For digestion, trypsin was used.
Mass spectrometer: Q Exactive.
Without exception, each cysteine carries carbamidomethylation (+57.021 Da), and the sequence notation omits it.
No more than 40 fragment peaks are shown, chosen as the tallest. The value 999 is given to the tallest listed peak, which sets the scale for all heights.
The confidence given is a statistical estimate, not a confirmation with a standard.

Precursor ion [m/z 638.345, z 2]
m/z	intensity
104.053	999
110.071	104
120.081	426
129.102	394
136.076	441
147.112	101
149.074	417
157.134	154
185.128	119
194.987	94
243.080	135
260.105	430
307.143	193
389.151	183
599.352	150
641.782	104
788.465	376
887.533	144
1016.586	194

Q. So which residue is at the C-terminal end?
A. Residue: lysine (K).

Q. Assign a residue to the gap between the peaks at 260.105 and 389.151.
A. A gap of 129.046 fits glutamate (E), residue mass 129.043.

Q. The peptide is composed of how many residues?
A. A total of 11 residues.

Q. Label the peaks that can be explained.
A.
m/z 147.112: y1
m/z 307.143: y2
m/z 788.465: y7
m/z 887.533: y8
m/z 1016.586: y9
m/z 260.105: b2
m/z 389.151: b3
m/z 129.102: y1-H2O
m/z 243.080: b2-NH3
m/z 157.134: int. AL-CO
m/z 185.128: int. AL
m/z 104.053: imm. M

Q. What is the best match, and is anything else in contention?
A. MQEVAALLLCK
Estimated probability: 99%